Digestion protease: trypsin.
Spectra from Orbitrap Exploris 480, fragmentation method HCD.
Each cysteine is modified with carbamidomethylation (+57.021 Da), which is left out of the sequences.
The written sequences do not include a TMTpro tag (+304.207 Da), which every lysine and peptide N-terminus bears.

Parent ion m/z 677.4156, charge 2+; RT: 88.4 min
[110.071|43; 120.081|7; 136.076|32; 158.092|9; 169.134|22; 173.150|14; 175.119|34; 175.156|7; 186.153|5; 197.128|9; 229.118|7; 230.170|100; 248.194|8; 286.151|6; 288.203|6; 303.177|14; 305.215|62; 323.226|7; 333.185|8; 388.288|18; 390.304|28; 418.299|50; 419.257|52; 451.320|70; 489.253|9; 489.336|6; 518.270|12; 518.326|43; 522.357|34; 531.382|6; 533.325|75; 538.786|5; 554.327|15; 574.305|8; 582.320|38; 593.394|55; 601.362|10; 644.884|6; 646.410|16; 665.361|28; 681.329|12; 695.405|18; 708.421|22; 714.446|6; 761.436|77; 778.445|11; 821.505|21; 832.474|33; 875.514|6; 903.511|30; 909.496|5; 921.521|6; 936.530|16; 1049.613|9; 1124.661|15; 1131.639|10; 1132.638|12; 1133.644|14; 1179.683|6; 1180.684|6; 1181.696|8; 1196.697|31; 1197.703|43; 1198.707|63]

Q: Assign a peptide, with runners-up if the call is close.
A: LDLDAAK
Confidence: 99%

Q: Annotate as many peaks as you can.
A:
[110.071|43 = ?; 120.081|7 = ?; 136.076|32 = ?; 158.092|9 = ?; 169.134|22 = ?; 173.150|14 = ?; 175.119|34 = ?; 175.156|7 = ?; 186.153|5 = ?; 197.128|9 = ?; 229.118|7 = ?; 230.170|100 = ?; 248.194|8 = ?; 286.151|6 = ?; 288.203|6 = ?; 303.177|14 = ?; 305.215|62 = intact tag; 323.226|7 = ?; 333.185|8 = ?; 388.288|18 = ?; 390.304|28 = a1; 418.299|50 = b1; 419.257|52 = ?; 451.320|70 = y1; 489.253|9 = ?; 489.336|6 = ?; 518.270|12 = ?; 518.326|43 = ?; 522.357|34 = y2; 531.382|6 = ?; 533.325|75 = b2; 538.786|5 = ?; 554.327|15 = ?; 574.305|8 = ?; 582.320|38 = ?; 593.394|55 = y3; 601.362|10 = ?; 644.884|6 = ?; 646.410|16 = b3; 665.361|28 = ?; 681.329|12 = ?; 695.405|18 = ?; 708.421|22 = y4; 714.446|6 = ?; 761.436|77 = b4; 778.445|11 = ?; 821.505|21 = y5; 832.474|33 = b5; 875.514|6 = a6; 903.511|30 = b6; 909.496|5 = ?; 921.521|6 = ?; 936.530|16 = y6; 1049.613|9 = ?; 1124.661|15 = ?; 1131.639|10 = ?; 1132.638|12 = ?; 1133.644|14 = ?; 1179.683|6 = ?; 1180.684|6 = ?; 1181.696|8 = ?; 1196.697|31 = ?; 1197.703|43 = ?; 1198.707|63 = ?]

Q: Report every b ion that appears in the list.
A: b1, b2, b3, b4, b5 and b6.

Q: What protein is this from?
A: Endophilin-B1 (SH3GLB1, Q9Y371), residues 170 to 176.

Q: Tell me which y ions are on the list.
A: y1, y2, y3, y4, y5 and y6.

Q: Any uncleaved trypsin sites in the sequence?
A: No.